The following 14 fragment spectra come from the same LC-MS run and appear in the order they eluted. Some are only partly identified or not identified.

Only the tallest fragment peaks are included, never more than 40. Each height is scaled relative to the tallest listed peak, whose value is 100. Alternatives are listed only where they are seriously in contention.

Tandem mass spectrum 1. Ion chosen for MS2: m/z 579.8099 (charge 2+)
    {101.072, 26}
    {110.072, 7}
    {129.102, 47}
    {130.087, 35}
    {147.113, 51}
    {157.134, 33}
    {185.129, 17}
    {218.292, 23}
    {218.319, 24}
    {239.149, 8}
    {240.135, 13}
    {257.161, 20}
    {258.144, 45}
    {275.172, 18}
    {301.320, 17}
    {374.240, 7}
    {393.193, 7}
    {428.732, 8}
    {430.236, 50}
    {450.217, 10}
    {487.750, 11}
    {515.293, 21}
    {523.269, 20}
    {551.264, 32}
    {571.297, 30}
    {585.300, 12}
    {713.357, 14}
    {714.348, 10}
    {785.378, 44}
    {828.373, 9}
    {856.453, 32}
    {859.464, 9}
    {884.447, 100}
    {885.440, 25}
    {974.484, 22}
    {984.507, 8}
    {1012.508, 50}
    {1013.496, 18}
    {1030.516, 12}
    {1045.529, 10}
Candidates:
1. LADEREAVQK [confident, 99%]
Mods: none; Mass error: +1.0 ppm; Measured neutral mass: 1157.605 Da; Order taken from the database: E4-R5
Assignments:
101.072 → Q immonium
129.102 → y1-H2O
130.087 → y1-NH3
147.113 → y1
157.134 → a2
185.129 → b2
257.161 → y2-H2O
258.144 → y2-NH3
275.172 → y2
374.240 → y3
393.193 → b7++
430.236 → y7++
487.750 → y8++
523.269 → y9++
571.297 → prec-NH3++
585.300 → b5
714.348 → b6
785.378 → b7
856.453 → a8
859.464 → y7
884.447 → b8
974.484 → y8
984.507 → a9
1012.508 → b9
1045.529 → y9

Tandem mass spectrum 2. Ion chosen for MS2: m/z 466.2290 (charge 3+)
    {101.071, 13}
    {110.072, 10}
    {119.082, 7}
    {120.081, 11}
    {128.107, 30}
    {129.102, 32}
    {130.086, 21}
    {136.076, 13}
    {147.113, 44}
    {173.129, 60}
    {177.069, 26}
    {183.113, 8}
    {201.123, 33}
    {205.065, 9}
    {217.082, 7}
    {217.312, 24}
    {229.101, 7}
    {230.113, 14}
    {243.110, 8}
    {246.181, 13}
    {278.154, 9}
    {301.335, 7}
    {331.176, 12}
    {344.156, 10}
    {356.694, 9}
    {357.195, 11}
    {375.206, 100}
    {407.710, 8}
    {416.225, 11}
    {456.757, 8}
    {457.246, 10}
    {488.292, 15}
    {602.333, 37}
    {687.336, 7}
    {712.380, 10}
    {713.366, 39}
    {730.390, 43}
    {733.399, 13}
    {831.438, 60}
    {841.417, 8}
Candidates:
1. TCSGGSAVLCRDVK via the M+1 peak [leaning, 80%]
2. other [doubtful, 20%]
Measured neutral mass: 1395.665 Da (M+1 peak)
Assignments:
129.102 → y1-H2O
130.086 → y1-NH3
147.113 → y1
177.069 → a2
205.065 → b2
246.181 → y2
733.399 → y6

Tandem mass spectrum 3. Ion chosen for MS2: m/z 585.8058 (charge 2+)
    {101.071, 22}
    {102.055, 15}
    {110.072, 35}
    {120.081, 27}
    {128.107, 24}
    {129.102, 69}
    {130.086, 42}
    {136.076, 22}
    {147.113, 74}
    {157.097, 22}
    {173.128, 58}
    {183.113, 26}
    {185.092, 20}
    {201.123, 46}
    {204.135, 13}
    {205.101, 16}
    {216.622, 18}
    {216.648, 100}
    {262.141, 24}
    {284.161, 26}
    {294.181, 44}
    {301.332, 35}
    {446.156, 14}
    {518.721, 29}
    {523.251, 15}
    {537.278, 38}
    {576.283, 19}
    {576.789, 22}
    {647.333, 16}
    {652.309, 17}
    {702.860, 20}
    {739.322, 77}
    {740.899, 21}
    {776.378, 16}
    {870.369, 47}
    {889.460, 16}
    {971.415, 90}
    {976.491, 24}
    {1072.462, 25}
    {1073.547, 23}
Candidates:
1. PPSLETGVQDK [confident, 99%]
Mods: none; Mass error: +3.6 ppm; Measured neutral mass: 1169.597 Da; Order taken from the database: T6-Q9
Assignments:
101.071 → Q immonium
102.055 → E immonium
129.102 → y1-H2O
130.086 → y1-NH3
147.113 → y1
262.141 → y2
537.278 → y10++
647.333 → y6
776.378 → y7
889.460 → y8
976.491 → y9
1073.547 → y10

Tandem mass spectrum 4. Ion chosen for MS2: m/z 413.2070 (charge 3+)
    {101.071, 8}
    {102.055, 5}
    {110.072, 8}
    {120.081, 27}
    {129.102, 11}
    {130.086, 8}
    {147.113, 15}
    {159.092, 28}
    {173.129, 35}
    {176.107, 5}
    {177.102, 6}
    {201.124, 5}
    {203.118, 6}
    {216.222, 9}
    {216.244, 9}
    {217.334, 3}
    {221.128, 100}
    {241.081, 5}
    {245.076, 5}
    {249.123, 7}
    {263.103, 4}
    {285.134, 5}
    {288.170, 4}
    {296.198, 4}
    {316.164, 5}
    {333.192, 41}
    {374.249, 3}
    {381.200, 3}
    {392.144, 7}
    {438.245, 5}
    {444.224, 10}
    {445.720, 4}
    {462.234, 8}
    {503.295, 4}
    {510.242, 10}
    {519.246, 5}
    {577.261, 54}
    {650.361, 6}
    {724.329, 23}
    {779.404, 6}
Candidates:
1. SLEEEFERAK [confident, 99%]
Mods: none; Mass error: +0.4 ppm; Source protein: PEX5-related protein (Pex5l, Q8C437); Organism: Mus musculus; Measured neutral mass: 1236.599 Da; Order taken from the database: S1-L2, R8-A9
Assignments:
102.055 → E immonium
120.081 → F immonium
129.102 → y1-H2O
130.086 → y1-NH3
147.113 → y1
173.129 → a2
201.124 → b2
374.249 → y3
381.200 → y6-H2O++
445.720 → y7-H2O++
503.295 → y4
510.242 → y8-H2O++
519.246 → y8++
650.361 → y5
779.404 → y6

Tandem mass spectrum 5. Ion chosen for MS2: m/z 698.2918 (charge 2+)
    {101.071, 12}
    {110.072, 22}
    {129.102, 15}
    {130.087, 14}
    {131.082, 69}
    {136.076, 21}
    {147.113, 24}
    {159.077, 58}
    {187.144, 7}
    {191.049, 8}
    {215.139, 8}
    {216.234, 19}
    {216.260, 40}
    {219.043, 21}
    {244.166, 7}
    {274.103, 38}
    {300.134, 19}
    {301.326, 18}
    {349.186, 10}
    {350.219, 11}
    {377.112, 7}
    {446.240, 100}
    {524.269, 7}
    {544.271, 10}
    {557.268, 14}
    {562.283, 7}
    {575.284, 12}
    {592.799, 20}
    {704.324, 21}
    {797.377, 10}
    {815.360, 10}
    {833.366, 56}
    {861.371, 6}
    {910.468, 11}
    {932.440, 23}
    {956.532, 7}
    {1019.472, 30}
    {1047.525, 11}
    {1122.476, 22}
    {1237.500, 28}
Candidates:
1. SADCSVEEEPW(ox)K [leaning, 70%]
2. other [doubtful, 30%]
Measured neutral mass: 1394.569 Da
Assignments:
129.102 → y1-H2O
130.087 → y1-NH3
131.082 → a2
147.113 → y1
159.077 → b2
191.049 → int. CS
219.043 → int. DC
274.103 → b3
300.134 → int. PW(ox)
349.186 → y2
377.112 → b4
446.240 → y3
557.268 → y4-H2O
575.284 → y4
704.324 → y5
815.360 → y6-H2O
833.366 → y6
932.440 → y7
1019.472 → y8
1122.476 → y9
1237.500 → y10

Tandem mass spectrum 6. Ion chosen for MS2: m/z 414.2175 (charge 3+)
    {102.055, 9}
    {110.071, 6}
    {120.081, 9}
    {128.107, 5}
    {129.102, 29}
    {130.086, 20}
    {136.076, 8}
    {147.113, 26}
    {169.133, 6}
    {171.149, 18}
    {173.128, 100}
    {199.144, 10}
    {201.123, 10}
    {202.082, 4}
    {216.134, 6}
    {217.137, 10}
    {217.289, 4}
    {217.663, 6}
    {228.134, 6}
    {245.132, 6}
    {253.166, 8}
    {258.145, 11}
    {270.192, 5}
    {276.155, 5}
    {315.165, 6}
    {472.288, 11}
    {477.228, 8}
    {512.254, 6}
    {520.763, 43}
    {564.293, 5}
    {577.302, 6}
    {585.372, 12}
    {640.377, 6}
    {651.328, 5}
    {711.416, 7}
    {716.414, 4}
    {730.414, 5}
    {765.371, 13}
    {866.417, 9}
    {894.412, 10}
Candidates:
1. SLLRYMSNEK [confident, 99%]
Mods: none; Mass error: +2.0 ppm; Source protein: Connector enhancer of kinase suppressor of ras 2 (Cnksr2, Q80YA9); Organism: Mus musculus; Measured neutral mass: 1239.631 Da; Order taken from the database: L3-M6, S7-N8
Assignments:
102.055 → E immonium
129.102 → y1-H2O
130.086 → y1-NH3
136.076 → Y immonium
147.113 → y1
173.128 → a2
201.123 → b2
202.082 → int. SN
258.145 → y2-H2O
270.192 → int. LR
276.155 → y2
477.228 → y4
512.254 → y8-NH3++
520.763 → y8++
564.293 → int. LRYM
577.302 → y9++

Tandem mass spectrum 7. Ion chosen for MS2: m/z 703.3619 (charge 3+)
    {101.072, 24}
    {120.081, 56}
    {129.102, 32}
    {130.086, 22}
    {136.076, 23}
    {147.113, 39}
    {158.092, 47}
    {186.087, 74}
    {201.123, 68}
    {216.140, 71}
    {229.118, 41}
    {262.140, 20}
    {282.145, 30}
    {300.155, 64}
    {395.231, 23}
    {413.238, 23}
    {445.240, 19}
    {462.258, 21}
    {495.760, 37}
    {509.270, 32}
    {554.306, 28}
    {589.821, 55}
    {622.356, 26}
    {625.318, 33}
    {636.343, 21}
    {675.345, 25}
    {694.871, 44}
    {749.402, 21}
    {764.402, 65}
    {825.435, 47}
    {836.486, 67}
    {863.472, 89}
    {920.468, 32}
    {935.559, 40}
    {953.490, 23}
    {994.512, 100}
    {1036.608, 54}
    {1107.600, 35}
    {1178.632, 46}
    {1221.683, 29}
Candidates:
1. LHRQVDGTTFQSIYSLDK [fairly confident, 90%]
Mods: none; Mass error: -2.8 ppm; Source protein: Large ribosomal subunit protein mL62 (Mrpl58, Q8R035); Organism: Mus musculus; Measured neutral mass: 2107.064 Da; Order taken from the database: L1-D6, G7-F10, S12-I13, S15-L16
Assignments:
101.072 → Q immonium
120.081 → F immonium
129.102 → y1-H2O
130.086 → y1-NH3
136.076 → Y immonium
147.113 → y1
262.140 → y2
445.240 → b8-H2O++
462.258 → y4
495.760 → b9-H2O++
625.318 → y5
749.402 → b6
825.435 → y7
920.468 → y16-H2O++
953.490 → y8

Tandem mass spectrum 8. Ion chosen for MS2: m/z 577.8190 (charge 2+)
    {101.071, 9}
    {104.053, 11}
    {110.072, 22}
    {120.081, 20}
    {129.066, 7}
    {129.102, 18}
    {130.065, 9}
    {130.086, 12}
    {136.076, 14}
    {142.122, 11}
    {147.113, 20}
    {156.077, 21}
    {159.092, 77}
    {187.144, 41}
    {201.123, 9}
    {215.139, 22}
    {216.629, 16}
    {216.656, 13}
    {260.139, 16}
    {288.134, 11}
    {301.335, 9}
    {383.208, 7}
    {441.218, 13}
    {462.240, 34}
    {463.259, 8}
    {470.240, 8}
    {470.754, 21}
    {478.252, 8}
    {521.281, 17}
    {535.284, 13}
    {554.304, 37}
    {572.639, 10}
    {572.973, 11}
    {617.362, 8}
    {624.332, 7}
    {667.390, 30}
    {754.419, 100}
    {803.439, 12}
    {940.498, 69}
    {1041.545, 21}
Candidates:
1. ITWSIIREH [confident, 99%]
Mods: none; Mass error: -0.8 ppm; Source protein: V-type proton ATPase catalytic subunit A (Atp6v1a, P50516); Organism: Mus musculus; Measured neutral mass: 1153.623 Da; Order taken from the database: R7-E8
Assignments:
110.072 → H immonium
156.077 → y1
159.092 → W immonium
187.144 → a2
201.123 → int. SI
215.139 → b2
260.139 → int. TW-CO
288.134 → int. TW
383.208 → b3-H2O
441.218 → y3
462.240 → y7-NH3++
470.240 → b4-H2O
470.754 → y7++
521.281 → y8++
554.304 → y4
667.390 → y5
754.419 → y6
940.498 → y7
1041.545 → y8

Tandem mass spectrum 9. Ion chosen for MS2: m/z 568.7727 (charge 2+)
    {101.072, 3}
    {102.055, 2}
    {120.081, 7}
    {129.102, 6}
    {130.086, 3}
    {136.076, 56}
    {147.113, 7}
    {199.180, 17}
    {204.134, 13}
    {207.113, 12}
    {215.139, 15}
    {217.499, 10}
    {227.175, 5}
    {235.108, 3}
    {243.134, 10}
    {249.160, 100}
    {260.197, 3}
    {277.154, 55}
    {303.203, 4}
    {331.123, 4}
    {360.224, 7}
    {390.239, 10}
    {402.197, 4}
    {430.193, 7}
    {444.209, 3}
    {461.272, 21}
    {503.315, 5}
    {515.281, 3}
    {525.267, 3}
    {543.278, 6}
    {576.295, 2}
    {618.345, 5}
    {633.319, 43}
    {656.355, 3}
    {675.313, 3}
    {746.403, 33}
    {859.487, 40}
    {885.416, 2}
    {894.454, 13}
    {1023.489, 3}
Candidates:
1. SFQVYMAYK [tentative, 45%]
2. other [tentative, 55%]
Measured neutral mass: 1135.531 Da
Assignments:
101.072 → Q immonium
120.081 → F immonium
129.102 → y1-H2O
130.086 → y1-NH3
136.076 → Y immonium
147.113 → y1
207.113 → a2
235.108 → b2
525.267 → y8++
675.313 → y5
885.416 → y7-NH3

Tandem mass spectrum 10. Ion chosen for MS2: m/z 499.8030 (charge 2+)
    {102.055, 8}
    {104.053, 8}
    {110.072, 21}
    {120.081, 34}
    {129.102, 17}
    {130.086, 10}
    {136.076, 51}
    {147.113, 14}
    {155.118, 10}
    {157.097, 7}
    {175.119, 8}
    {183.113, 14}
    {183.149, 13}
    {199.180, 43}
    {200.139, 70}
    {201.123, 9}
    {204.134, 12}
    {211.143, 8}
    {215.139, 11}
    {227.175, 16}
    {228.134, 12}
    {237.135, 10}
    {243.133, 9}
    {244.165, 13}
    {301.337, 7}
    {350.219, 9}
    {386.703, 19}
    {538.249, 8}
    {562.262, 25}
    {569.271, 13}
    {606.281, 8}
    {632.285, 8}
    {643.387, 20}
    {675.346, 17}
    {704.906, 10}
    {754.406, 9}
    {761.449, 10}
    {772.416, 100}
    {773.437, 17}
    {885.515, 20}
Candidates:
1. LLELHVFK [tentative, 50%]
2. ILENLRLQ [doubtful, 15%]
3. other [doubtful, 35%]
Different peptides fit this precursor.
Measured neutral mass: 997.591 Da
Assignments (first sequence):
102.055 → E immonium
110.072 → H immonium
120.081 → F immonium
129.102 → y1-H2O
130.086 → y1-NH3
147.113 → y1
199.180 → a2
227.175 → b2
350.219 → int. LHV
643.387 → y5
885.515 → y7

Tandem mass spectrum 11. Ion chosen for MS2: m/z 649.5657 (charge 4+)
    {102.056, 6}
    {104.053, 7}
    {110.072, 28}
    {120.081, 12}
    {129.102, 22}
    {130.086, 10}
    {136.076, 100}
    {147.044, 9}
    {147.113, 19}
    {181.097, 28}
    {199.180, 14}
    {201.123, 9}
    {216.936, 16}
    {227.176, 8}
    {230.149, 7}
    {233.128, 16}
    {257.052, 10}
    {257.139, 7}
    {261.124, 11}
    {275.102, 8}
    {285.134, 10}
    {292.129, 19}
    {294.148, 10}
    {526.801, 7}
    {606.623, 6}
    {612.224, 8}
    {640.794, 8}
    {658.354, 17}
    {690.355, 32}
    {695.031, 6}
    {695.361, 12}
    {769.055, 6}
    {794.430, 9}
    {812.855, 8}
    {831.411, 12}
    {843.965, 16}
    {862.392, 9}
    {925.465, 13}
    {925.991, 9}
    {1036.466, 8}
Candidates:
1. YQLSIHETEDPN(deam)DNRYLLVM(ox)K [leaning, 75%]
2. YQLSIHETEDPNDN(deam)RYLLVM(ox)K [doubtful, 10%]
3. other [doubtful, 15%]
Too few site-determining ions to place the modification firmly.
Source protein: Sodium/potassium-transporting ATPase subunit alpha-3 (Atp1a3, Q6PIC6); Organism: Mus musculus; Measured neutral mass: 2594.234 Da
Assignments (first sequence):
102.056 → E immonium
104.053 → M immonium
110.072 → H immonium
129.102 → y1-H2O
130.086 → y1-NH3
136.076 → Y immonium
147.113 → y1
199.180 → int. LL-CO
201.123 → int. LS
227.176 → int. LL
230.149 → y2-CH4SO
275.102 → b2-NH3
292.129 → b2
294.148 → y2
526.801 → y8++
658.354 → y11-CH4SO++
690.355 → y11++
1036.466 → b17-H2O++

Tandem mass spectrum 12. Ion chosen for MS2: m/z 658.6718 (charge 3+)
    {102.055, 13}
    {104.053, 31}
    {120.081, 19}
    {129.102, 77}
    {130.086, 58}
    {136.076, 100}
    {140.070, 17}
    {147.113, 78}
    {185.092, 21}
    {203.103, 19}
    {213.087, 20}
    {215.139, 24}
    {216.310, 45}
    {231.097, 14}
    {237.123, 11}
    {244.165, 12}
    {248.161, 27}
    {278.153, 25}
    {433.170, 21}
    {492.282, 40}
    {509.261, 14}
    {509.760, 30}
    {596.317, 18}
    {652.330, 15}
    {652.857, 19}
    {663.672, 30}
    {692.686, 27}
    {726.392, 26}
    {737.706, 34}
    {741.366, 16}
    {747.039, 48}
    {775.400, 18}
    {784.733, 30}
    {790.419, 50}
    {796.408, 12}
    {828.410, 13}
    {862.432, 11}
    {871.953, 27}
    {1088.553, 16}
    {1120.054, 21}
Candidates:
1. ETYGAFLHRYGSVPFTK via the M+1 peak [confident, 99%]
Mods: none; Measured neutral mass: 1972.994 Da (M+1 peak); Order taken from the database: E1-T2, G4-A5, H8-V13, P14-F15
Assignments:
102.055 → a1
120.081 → F immonium
129.102 → y1-H2O
130.086 → y1-NH3
136.076 → Y immonium
147.113 → y1
203.103 → a2
213.087 → b2-H2O
231.097 → b2
248.161 → y2
433.170 → b4-H2O
492.282 → y4
596.317 → y10++
652.330 → prec-H2O+++
652.857 → y11++
726.392 → y12++
741.366 → b13++
790.419 → y14++
871.953 → y15++

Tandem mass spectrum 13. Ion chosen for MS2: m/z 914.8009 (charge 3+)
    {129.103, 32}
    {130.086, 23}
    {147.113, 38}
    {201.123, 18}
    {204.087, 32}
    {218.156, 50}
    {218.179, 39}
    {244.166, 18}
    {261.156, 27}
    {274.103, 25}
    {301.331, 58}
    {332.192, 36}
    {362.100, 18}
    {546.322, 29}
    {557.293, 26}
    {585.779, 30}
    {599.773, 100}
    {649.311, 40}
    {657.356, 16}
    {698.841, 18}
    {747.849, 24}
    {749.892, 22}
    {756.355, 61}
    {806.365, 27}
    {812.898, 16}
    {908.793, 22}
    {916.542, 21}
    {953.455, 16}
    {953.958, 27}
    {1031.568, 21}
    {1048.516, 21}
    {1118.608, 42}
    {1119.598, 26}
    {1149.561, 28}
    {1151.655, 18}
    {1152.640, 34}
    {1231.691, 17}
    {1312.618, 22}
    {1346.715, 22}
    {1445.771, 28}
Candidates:
1. SADTQSISRN(deam)HVVDISDSGLITIAGGK [leaning, 75%]
2. SADTQ(deam)SISRNHVVDISDSGLITIAGGK [doubtful, 10%]
Too few site-determining ions to place the modification firmly.
Source protein: Glycerol-3-phosphate dehydrogenase, mitochondrial (Gpd2, Q64521); Organism: Mus musculus; Measured neutral mass: 2741.381 Da
Assignments (first sequence):
129.103 → y1-H2O
130.086 → y1-NH3
147.113 → y1
201.123 → int. SI
261.156 → y3
274.103 → b3
332.192 → y4
546.322 → y6
599.773 → b11++
649.311 → b12++
698.841 → b13++
747.849 → b14-NH3++
756.355 → b14++
812.898 → b15++
908.793 → prec-H2O+++
916.542 → y10
1031.568 → y11
1118.608 → y12
1149.561 → b22++
1231.691 → y13
1346.715 → y14
1445.771 → y15

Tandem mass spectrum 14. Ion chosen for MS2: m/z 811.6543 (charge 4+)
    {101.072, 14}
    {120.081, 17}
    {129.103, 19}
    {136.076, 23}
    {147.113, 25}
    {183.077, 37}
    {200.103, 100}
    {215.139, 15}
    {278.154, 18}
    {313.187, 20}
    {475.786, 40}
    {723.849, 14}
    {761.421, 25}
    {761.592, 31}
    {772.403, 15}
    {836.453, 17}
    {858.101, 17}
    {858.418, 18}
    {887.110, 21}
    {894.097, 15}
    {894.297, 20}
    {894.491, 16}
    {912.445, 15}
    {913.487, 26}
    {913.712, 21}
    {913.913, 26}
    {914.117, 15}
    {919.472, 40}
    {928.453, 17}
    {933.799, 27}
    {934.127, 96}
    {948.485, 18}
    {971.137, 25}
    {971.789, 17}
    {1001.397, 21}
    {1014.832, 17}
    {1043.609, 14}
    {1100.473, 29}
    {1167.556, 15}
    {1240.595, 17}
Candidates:
1. AQLEPLQQHLQESQQEISSMQMRLEMK via the M+3 peak [tentative, 55%]
2. other [tentative, 45%]
Measured neutral mass: 3242.588 Da (M+3 peak)
Assignments:
101.072 → Q immonium
129.103 → y1-H2O
147.113 → y1
183.077 → b2-NH3
200.103 → b2
278.154 → y2
313.187 → b3
933.799 → y23+++
934.127 → y23+++ iso1
1240.595 → y10

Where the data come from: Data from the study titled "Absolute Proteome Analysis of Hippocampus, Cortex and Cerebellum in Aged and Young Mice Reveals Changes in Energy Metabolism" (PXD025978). This one is from Mus musculus. Experimental condition: strain: C57BL/10J; extract: SDS lysate, MED FASP LysC and trypsin digest. Proteins were subjected to digestion with trypsin. For these measurements the instrument was Q Exactive HF and fragmentation was done by HCD.